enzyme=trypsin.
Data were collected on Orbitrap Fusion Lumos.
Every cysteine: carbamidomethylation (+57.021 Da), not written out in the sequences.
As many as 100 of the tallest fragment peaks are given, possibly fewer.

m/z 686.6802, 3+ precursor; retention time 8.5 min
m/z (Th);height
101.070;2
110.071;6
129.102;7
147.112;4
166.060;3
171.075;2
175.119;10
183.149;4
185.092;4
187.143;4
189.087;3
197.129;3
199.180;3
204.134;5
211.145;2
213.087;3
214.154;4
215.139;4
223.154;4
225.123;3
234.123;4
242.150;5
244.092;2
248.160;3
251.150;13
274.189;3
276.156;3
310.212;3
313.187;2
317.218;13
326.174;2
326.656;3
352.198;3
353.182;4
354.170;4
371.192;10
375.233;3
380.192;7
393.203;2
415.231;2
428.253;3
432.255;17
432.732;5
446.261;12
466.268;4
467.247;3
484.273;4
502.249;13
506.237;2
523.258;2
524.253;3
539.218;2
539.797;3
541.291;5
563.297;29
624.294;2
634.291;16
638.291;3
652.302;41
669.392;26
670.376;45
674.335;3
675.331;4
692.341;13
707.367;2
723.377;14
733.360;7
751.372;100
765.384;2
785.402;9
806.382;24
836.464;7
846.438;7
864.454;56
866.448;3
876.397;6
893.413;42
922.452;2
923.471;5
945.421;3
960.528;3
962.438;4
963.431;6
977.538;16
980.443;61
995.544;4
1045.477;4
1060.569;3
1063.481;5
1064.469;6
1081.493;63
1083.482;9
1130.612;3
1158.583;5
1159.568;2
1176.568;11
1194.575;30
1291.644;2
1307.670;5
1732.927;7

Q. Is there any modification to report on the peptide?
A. Negative.

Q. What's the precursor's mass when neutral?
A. The calculation (m/z − 1.00728) × 3 returns 2057.019 Da.

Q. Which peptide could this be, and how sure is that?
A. LHEGSQVLLTSSNEMGTVR
Reliability: 0.99

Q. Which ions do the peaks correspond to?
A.
101.070 → immonium Q
110.071 → immonium H
171.075 → int. TS-H2O
175.119 → y1
187.143 → int. LT-CO
189.087 → int. TS
197.129 → int. LT-H2O
215.139 → int. LT
223.154 → a2
244.092 → int. NE
251.150 → b2
274.189 → y2
326.656 → b6^2
352.198 → a3
375.233 → y3
380.192 → b3
415.231 → y4-NH3
428.253 → int. SQVL
432.255 → y4
432.732 → b8^2
506.237 → b5-H2O
539.797 → b10^2
563.297 → y5
634.291 → b6-H2O
652.302 → b6
675.331 → b13-NH3^2
692.341 → y6
723.377 → a7
733.360 → b7-H2O
751.372 → b7
806.382 → y7
836.464 → a8
846.438 → b8-H2O
864.454 → b8
893.413 → y8
962.438 → y9-H2O
977.538 → b9
980.443 → y9
1060.569 → b10-H2O
1063.481 → y10-H2O
1064.469 → y10-NH3
1081.493 → y10
1176.568 → y11-H2O
1194.575 → y11
1307.670 → y12